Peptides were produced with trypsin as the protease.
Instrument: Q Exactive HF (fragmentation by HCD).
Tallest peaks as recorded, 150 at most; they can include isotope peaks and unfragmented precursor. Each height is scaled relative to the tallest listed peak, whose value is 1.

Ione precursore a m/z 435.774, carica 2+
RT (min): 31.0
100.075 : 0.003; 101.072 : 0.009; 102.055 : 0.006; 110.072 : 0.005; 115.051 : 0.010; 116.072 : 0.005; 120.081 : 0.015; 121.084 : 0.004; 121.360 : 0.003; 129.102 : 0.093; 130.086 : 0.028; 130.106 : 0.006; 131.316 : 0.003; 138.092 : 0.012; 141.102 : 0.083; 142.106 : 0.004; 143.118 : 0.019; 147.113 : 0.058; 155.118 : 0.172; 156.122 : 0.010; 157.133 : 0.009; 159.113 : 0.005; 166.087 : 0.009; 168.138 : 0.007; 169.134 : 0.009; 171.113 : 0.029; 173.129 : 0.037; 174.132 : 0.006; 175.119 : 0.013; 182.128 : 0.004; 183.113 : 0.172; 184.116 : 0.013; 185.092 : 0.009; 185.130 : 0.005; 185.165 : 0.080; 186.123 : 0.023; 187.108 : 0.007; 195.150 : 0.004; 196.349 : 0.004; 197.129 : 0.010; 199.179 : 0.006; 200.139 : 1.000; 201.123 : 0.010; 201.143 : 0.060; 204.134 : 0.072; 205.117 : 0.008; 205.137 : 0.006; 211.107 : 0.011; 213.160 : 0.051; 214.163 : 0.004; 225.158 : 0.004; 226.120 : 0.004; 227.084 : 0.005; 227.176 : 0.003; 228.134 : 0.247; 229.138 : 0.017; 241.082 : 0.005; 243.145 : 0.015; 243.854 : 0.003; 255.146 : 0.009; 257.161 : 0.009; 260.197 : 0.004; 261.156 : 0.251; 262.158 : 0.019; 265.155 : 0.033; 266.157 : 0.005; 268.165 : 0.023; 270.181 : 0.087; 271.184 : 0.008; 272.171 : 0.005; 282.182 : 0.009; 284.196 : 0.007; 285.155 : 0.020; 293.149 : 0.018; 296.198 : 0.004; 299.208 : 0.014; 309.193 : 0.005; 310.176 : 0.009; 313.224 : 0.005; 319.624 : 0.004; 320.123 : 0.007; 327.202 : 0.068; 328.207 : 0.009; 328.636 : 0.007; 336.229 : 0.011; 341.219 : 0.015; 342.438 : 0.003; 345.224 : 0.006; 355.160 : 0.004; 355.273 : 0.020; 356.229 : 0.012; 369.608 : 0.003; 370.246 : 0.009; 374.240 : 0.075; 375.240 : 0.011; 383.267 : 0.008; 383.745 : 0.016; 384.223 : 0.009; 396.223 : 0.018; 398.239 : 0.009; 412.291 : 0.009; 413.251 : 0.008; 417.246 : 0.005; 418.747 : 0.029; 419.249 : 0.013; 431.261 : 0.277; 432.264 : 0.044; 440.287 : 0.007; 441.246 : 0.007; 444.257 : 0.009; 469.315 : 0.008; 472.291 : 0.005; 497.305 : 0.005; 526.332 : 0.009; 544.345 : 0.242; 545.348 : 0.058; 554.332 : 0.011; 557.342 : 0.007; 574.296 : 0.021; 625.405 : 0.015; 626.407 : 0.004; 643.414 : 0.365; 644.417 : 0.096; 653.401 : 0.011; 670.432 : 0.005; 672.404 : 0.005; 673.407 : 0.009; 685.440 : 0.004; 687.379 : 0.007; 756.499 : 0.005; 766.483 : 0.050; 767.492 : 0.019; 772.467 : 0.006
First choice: NIVIGLGGK, 0.99
Theoretical neutral mass: 869.5335 Da
Intensity explained: 75%
Cleavages seen: 8 of 8
Neutral mass: 869.533 Da
Marked peaks:
200.139	a2+
643.414	y7+
431.261	y5+
261.156	y3+
228.134	b2+
544.345	y6+
644.417	y7+ iso1
129.102	y1-H2O+
270.181	int(VIG)
185.165	int(IV-CO)
374.240	y4+
204.134	y2+
327.202	b3+
201.143	a2+ iso1
545.348	y6+ iso1
147.113	y1+
213.160	int(IV)
432.264	y5+ iso1
171.113	int(IG)
130.086	y1-NH3+
186.123	y2-H2O+
285.155	int(GLGG)
143.118	int(IG-CO)
262.158	y3+ iso1
229.138	b2+ iso1
243.145	y3-H2O+
341.219	int(IGLG)
299.208	a3+
356.229	y4-H2O+
375.240	y4+ iso1
211.107	b2-NH3+
115.051	int(GG)
310.176	b3-NH3+
412.291	a4+
328.207	b3+ iso1
383.267	int(IVIG)
469.315	a5+
271.184	int(VIG) iso1
187.108	y2-NH3+
284.196	int(IGL)
440.287	b4+
130.106	y1-H2O+ iso1
205.137	y2+ iso1
309.193	b3-H2O+
756.499	y8+
497.305	b5+
214.163	int(IV) iso1